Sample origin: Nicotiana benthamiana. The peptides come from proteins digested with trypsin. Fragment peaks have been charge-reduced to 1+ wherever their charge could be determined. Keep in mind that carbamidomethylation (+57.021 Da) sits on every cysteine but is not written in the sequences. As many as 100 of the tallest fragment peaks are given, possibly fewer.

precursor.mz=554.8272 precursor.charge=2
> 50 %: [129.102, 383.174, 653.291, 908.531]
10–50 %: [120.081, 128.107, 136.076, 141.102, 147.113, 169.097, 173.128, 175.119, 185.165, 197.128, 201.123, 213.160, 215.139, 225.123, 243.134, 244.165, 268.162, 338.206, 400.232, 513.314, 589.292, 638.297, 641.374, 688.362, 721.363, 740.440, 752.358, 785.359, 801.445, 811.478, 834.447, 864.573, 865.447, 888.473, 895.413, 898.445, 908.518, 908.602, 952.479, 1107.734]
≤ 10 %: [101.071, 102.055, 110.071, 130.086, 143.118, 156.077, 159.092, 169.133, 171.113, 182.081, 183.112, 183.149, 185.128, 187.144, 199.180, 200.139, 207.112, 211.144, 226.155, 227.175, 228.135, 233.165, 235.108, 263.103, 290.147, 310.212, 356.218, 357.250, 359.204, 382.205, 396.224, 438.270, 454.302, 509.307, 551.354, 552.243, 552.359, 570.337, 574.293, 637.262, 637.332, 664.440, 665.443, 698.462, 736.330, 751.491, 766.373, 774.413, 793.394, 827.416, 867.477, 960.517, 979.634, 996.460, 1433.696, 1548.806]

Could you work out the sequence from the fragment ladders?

Taking the precursor at m/z 554.8272 with its charge of 2+, we get a neutral mass of 1107.640 Da.

The y series goes from the C-terminus, and its starting value is water plus a proton (19.018):
y1 175.119: +156.101 = R
y3 400.232: +225.113 = a gap, perhaps P + Q
y4 513.314: +113.082 = L/I
y5 641.374: +128.060 = Q
y6 740.440: +99.066 = V
y7 811.478: +71.038 = A
y8 908.531: +97.053 = P
Intact peptide (MH+) less the final y ion: 200.12 = a gap, perhaps L/I + S, or T + V

These singly charged ions give only part of the sequence: <200.12>PAVQL<225.113>R. L is written for L/I.

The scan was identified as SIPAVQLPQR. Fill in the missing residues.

200.12 = SI (calculated 200.116)
225.113 = PQ (calculated 225.111)
Whole peptide: calculated 1107.640 Da, measured 1107.640.

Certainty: almost certain, 99%
Fragment matches: 101.071 = imm(Q), 173.128 = a2, 175.119 = y1, 183.112 = b2-18, 201.123 = b2, 400.232 = y3, 513.314 = y4, 641.374 = y5, 740.440 = y6, 811.478 = y7, 908.531 = y8